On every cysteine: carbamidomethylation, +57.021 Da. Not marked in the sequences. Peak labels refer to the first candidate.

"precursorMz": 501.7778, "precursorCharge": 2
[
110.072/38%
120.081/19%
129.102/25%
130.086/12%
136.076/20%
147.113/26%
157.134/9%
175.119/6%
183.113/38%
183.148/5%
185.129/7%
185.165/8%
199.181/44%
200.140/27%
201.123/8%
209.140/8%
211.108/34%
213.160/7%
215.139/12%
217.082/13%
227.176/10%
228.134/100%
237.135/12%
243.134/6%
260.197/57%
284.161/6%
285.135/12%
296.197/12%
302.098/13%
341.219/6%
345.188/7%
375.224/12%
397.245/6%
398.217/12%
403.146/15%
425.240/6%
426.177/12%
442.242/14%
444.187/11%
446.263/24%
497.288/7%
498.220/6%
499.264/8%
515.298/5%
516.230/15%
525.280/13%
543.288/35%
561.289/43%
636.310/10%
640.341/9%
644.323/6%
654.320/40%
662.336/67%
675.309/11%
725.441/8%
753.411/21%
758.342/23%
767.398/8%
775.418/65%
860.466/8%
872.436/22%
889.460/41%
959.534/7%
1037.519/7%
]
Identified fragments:
147.11 → y1
260.20 → y2
375.22 → y3
446.26 → y4
561.29 → y5
662.34 → y6
775.42 → y7
889.46 → y8
228.13 → b2
341.22 → b3
129.10 → y1-H2O
130.09 → y1-NH3
644.32 → y6-H2O
872.44 → y8-NH3
211.11 → b2-NH3
425.24 → b4-NH3
200.14 → a2
215.14 → int LT
217.08 → int TD
302.10 → int DAD
403.15 → int TDAD
Putative peptide: LNLTDADLK
Certainty: 0.99
Mods: none
Calculated mass: 1001.5393 Da
Bond coverage: 8 of 8
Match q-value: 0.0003
Neutral mass: 1001.541 Da
Order not shown by the fragments: none

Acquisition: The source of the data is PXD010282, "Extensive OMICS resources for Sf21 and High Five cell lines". Species listed for the study: Spodoptera frugiperda and Trichoplusia ni. The sample: strain: Sf21; material: cells; extract: tryptic peptides, high pH reversed-phase prefractionated; method: MaxQuant Andromeda peak list, HCD FTMS. Peptides were generated by digestion with trypsin. Processing: isotope clusters collapsed and converted to charge 1; other peaks left as measured.